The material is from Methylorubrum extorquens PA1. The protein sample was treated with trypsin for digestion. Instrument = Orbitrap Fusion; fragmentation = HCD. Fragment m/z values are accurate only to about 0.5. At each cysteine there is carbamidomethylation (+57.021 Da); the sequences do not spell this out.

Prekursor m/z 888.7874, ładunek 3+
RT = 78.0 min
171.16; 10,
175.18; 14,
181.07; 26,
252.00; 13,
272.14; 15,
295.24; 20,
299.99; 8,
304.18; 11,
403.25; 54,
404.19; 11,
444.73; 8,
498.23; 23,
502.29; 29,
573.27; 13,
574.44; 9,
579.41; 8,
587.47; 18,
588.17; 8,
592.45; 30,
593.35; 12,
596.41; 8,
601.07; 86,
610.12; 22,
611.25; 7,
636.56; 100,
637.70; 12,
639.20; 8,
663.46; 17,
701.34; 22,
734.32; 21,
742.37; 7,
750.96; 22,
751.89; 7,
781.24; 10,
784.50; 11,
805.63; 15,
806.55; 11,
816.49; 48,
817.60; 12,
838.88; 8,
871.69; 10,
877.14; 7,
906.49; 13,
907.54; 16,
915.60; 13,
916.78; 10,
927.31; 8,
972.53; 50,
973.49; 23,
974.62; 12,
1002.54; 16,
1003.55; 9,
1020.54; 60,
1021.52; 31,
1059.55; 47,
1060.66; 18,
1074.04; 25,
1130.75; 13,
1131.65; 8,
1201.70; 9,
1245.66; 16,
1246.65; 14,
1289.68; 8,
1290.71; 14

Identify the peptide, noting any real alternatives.
QIAMHVAATNPTALDASGVDQAVVER
Chance of being right: 0.99

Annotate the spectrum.
| m/z | ion |
|---|---|
| 175.18 | y1 |
| 304.18 | y2 |
| 403.25 | y3 |
| 502.29 | y4 |
| 573.27 | y5 |
| 701.34 | y6 |
| 816.49 | y7 |
| 915.60 | y8 |
| 972.53 | y9 |
| 1059.55 | y10 |
| 1245.66 | y12 |
| 871.69 | y17++ |
| 295.24 | b3-H2O |
| 906.49 | b9-NH3 |
| 1020.54 | b10-NH3 |
| 1289.68 | b13-NH3 |
| 404.19 | y3 13C |
| 817.60 | y7 13C |
| 973.49 | y9 13C |
| 1021.52 | b10-NH3 13C |
| 1060.66 | y10 13C |
| 1246.65 | y12 13C |